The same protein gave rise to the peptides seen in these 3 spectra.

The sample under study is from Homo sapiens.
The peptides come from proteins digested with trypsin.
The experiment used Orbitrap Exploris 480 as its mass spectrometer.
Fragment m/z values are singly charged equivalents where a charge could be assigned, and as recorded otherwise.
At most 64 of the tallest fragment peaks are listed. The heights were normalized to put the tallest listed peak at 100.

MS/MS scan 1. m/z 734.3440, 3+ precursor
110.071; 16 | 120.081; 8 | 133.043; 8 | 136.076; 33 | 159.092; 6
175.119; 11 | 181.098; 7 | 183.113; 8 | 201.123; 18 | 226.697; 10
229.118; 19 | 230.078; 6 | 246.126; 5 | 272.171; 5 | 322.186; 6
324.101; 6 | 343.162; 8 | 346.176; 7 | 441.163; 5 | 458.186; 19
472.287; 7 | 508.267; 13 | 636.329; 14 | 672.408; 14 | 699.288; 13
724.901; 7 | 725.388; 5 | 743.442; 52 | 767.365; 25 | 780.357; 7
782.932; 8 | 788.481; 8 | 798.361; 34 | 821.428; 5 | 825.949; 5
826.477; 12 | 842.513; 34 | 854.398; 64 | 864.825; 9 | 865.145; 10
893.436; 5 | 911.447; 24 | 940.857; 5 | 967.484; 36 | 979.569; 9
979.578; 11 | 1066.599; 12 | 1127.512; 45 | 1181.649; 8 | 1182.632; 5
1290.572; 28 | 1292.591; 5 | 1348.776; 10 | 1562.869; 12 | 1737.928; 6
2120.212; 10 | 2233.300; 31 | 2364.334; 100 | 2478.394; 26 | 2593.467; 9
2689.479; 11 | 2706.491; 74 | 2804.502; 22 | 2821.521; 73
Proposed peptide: QAEESPGVIYC(+57.02)ISMQWFR
How sure: almost certain, 99%
Peak labels: 120.081 (imm(F)), 133.043 (imm(C(cam))), 136.076 (imm(Y)), 159.092 (imm(W)), 175.119 (y1), 246.126 (y3-NH3++), 322.186 (y2), 441.163 (b4-NH3), 458.186 (b4), 508.267 (y3), 636.329 (y4), 699.288 (b7), 767.365 (y5), 780.357 (b8-H2O), 798.361 (b8), 854.398 (y6), 893.436 (b9-H2O), 911.447 (b9), 967.484 (y7), 1127.512 (y8), 1290.572 (y9)

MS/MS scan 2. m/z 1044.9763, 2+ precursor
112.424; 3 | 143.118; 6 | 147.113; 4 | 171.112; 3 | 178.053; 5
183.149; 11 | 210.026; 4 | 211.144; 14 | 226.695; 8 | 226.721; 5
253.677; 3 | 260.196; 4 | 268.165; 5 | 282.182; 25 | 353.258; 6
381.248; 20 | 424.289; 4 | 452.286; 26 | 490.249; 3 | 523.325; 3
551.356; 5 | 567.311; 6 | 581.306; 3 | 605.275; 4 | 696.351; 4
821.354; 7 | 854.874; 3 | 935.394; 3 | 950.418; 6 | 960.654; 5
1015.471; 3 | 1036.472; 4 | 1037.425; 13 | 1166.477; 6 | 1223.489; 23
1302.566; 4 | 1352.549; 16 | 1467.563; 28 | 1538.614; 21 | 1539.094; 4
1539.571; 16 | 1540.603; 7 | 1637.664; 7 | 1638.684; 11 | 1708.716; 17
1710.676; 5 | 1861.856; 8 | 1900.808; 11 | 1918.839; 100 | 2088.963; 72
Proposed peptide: AVPIAVADEGESESEDDDLK
How sure: almost certain, 99%
Peak labels: 143.118 (a2), 147.113 (y1), 171.112 (b2), 183.149 (PI-CO internal), 211.144 (PI internal), 260.196 (y2), 268.165 (b3), 282.182 (PIA internal), 381.248 (b4), 424.289 (a5), 452.286 (b5), 490.249 (y4), 551.356 (b6), 567.311 (PIAVAD internal), 605.275 (y5), 821.354 (y7), 1036.472 (precursor-NH3++), 1037.425 (y9), 1166.477 (y10), 1223.489 (y11), 1467.563 (y13), 1637.664 (y15), 1708.716 (y16), 1900.808 (y18-H2O), 1918.839 (y18)

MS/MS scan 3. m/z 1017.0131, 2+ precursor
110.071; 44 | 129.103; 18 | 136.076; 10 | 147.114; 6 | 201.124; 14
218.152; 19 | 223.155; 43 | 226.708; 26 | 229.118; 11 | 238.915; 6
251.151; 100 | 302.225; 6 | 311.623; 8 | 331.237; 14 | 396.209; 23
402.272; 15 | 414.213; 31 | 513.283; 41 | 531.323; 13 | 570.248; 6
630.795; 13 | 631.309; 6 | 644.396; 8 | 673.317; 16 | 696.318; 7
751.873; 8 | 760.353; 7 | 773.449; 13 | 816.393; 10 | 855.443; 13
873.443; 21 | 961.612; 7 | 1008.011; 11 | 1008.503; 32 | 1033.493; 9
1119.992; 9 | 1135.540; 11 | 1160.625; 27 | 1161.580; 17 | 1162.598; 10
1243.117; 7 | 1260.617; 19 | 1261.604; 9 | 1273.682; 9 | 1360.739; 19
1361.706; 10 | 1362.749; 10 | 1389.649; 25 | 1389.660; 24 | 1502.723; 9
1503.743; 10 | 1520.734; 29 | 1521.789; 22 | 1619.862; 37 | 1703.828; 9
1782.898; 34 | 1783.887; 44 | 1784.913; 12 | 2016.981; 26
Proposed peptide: HLYVC(+57.02)SIC(+57.02)QVEIEALAK
How sure: almost certain, 99%
Peak labels: 110.071 (imm(H)), 129.103 (y1-H2O), 136.076 (imm(Y)), 147.114 (y1), 201.124 (y2-NH3), 218.152 (y2), 223.155 (a2), 229.118 (VE internal), 251.151 (b2), 331.237 (y3), 396.209 (b3-H2O), 402.272 (y4), 414.213 (b3), 513.283 (b4), 531.323 (y5), 630.795 (b10++), 644.396 (y6), 673.317 (b5), 751.873 (b12++), 760.353 (b6), 773.449 (y7), 816.393 (b13++), 873.443 (b7), 1008.011 (precursor-H2O++), 1008.503 (precursor-NH3++), 1160.625 (y10), 1260.617 (b10), 1273.682 (y11), 1360.739 (y12), 1389.649 (b11), 1502.723 (b12), 1503.743 (y13-NH3), 1520.734 (y13), 1782.898 (y15), 1783.887 (y15 iso1)

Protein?
Ubiquitin carboxyl-terminal hydrolase 20 (USP20, Q9Y2K6).

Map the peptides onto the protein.
AVPIAVADEGESESEDDDLK (121-140), HLYVCSICQVEIEALAK (776-792), QAEESPGVIYCISMQWFR (809-826).

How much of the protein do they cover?
In residues: 55 of 914, or 6%.